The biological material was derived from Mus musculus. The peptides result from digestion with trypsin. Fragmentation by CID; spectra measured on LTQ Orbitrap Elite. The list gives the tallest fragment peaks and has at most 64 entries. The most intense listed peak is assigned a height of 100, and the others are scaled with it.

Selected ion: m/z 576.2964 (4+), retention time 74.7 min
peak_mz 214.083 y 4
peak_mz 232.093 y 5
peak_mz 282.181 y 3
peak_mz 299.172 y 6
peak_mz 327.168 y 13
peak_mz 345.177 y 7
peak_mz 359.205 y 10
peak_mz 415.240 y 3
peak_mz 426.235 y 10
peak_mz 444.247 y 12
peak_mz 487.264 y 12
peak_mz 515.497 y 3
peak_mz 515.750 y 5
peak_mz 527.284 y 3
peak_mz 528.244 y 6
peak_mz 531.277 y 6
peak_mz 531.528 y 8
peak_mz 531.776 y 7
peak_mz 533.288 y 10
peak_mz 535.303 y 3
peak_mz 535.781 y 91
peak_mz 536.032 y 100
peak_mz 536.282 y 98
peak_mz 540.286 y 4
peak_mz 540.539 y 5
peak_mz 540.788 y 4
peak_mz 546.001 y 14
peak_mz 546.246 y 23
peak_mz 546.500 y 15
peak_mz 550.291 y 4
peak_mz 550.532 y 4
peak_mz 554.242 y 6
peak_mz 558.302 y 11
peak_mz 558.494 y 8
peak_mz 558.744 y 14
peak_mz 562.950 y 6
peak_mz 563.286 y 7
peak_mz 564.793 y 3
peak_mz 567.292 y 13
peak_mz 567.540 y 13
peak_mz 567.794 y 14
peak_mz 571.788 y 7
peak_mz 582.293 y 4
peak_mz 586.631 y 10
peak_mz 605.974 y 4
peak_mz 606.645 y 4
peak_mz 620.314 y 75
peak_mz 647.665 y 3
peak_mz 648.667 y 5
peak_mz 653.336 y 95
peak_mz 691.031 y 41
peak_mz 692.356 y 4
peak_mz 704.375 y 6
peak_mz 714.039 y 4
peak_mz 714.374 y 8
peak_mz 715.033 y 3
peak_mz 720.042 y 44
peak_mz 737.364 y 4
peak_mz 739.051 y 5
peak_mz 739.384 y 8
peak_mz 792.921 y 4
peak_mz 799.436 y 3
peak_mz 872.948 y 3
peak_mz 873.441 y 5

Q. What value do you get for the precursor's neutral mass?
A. By the relation M = (m/z − 1.00728) × 4, M is 2301.156 Da.

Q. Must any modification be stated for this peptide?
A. Yes. The peptide carries the following: carbamidomethylation on C16.

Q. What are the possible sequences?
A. SGSLVTAGRIDREELC(cam)AQSPR (almost certain, 99%)

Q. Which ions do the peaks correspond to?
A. 214.083 [b3-H2O+], 232.093 [b3+], 327.168 [b4-H2O+], 345.177 [b4+], 359.205 [y3+], 426.235 [b5-H2O+], 444.247 [b5+], 487.264 [y4+], 527.284 [b6-H2O+], 540.286 [y5-H2O+], 558.302 [y5+], 562.950 [y14+++], 563.286 [y14+++ M+1], 571.788 [parent-H2O++++], 582.293 [b16+++], 586.631 [y15+++], 605.974 [b17+++], 620.314 [y16+++], 648.667 [b18+++], 653.336 [y17+++], 691.031 [y18+++], 720.042 [y19+++], 737.364 [y12++], 739.051 [y20+++], 739.384 [y20+++ M+1], 792.921 [b15++]

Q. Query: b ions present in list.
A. b3, b4, b5, b15, b16, b17 and b18.

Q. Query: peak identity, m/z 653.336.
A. m/z 653.336 is labelled y17+++, which refers to the last 17 residues (VTAGRIDREELCAQSPR), charge 3+.